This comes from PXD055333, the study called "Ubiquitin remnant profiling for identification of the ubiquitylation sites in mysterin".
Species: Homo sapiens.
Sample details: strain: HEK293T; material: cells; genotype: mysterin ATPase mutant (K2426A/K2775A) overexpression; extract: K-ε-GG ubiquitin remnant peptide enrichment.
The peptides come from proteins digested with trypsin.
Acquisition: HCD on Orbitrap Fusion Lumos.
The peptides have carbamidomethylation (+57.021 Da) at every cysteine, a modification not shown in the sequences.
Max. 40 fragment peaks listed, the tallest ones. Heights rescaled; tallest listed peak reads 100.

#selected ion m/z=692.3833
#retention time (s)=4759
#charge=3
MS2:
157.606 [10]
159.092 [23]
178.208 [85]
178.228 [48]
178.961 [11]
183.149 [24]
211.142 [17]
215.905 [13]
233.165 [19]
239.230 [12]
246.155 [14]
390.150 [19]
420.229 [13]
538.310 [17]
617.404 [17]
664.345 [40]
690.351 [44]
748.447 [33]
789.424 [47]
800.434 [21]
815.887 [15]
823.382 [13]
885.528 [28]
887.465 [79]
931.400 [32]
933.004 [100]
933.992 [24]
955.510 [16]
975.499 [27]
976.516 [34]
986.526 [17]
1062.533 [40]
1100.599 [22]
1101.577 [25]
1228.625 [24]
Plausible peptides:
- IPPPVIMVQNVSFK[GG]YTK [tentative]
- IPPPVIMVQNVSFKYTK[GG] [tentative]
Protein's organism: Homo sapiens | Measured neutral mass: 2074.128 Da
Ions assigned, taking the likeliest candidate:
a2+	183.149
b2+	211.142
internal PPVIM	538.310
b6+	617.404
y10++	664.345
b7+	748.447
y5+	800.434
y6+	887.465
y15++	933.004
y7+	986.526
y9+	1228.625